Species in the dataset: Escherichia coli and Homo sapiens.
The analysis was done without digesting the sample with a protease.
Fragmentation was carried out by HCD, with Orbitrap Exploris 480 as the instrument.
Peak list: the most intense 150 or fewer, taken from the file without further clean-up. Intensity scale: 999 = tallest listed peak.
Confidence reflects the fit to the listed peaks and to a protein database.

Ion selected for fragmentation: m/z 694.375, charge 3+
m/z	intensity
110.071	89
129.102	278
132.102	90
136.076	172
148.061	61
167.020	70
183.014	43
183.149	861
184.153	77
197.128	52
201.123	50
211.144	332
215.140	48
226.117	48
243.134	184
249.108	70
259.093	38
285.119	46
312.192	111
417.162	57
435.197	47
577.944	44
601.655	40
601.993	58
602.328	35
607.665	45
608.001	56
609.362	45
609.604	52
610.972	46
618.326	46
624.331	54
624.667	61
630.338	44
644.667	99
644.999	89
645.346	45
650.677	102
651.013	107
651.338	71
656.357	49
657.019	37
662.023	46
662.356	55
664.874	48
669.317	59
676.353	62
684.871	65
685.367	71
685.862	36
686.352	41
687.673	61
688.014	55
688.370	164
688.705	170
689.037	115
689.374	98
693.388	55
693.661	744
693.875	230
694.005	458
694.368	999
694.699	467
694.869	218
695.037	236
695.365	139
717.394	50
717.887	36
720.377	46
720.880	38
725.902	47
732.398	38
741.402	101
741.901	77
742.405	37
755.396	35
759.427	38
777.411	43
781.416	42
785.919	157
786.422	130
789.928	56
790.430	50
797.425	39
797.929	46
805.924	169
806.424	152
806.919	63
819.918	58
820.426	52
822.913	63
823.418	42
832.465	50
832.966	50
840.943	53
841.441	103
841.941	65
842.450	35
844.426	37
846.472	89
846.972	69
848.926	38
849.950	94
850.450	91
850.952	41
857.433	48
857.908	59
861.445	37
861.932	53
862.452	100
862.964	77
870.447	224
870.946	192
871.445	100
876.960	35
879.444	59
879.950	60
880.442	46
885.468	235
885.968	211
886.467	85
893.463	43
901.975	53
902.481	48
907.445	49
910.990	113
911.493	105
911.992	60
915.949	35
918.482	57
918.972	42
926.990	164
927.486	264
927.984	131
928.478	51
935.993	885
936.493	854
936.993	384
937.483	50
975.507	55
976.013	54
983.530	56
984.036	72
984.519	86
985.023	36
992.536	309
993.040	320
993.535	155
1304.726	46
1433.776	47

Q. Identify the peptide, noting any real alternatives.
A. {"PLTAQHENFRKKQIEEL": "99%"}

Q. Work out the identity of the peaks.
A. imm H 110.071 | y1 132.102 | a2 183.149 | a2 M+1 184.153 | LT-H2O internal 197.128 | b2 211.144 | LT internal 215.140 | y2-H2O 243.134 | EE internal 259.093 | b3 312.192 | y15+++ 624.331 | y15+++ M+1 624.667 | b6-H2O 630.338 | y16+++ 662.023 | y16+++ M+1 662.356 | parent-H2O+++ 688.370 | parent-H2O+++ M+1 688.705 | parent-H2O+++ M+2 689.037 | parent-H2O+++ M+3 689.374 | y11++ 717.394 | b12++ 725.902 | y6 759.427 | y12-NH3++ 777.411 | b13-NH3++ 781.416 | y12++ 785.919 | y12++ M+1 786.422 | b13++ 789.928 | b13++ M+1 790.430 | y13-H2O++ 840.943 | y13-NH3++ 841.441 | y13-NH3++ M+1 841.941 | y13-NH3++ M+2 842.450 | b14++ 846.472 | b14++ M+1 846.972 | y13++ 849.950 | y13++ M+1 850.450 | y13++ M+2 850.952 | y14-NH3++ 876.960 | y14++ 885.468 | y14++ M+1 885.968 | y14++ M+2 886.467 | b15++ 910.990 | b15++ M+1 911.493 | b15++ M+2 911.992 | y15-H2O++ 926.990 | y15-NH3++ 927.486 | y15-NH3++ M+1 927.984 | y15-NH3++ M+2 928.478 | y15++ 935.993 | y15++ M+1 936.493 | y15++ M+2 936.993 | b16++ 975.507 | b16++ M+1 976.013 | y16-H2O++ 983.530 | y16-H2O++ M+1 984.036 | y16++ 992.536 | y16++ M+1 993.040 | y16++ M+2 993.535 | y10 1304.726 | y11 1433.776